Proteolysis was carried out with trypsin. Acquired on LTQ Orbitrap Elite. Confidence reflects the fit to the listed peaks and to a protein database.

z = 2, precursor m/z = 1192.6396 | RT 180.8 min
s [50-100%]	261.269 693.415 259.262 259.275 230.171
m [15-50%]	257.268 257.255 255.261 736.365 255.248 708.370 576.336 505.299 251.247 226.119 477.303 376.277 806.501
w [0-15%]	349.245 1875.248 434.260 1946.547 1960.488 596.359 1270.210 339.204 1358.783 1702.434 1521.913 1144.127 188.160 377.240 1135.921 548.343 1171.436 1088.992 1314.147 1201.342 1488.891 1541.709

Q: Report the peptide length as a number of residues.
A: It contains 17 residues.

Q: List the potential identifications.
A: (+229.16)-FGAAC(+57.02)PQLELDFLPGYK(+229.16) [very strong]

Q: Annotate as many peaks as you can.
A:
376.277,y_1+
596.359,y_3+
693.415,y_4+
806.501,y_5+
377.240,b_1+
434.260,b_2+
505.299,b_3+
576.336,b_4+
736.365,b_5+
349.245,a_1+
477.303,a_3+
548.343,a_4+
708.370,a_5+
339.204,int PQL
230.171,tag ion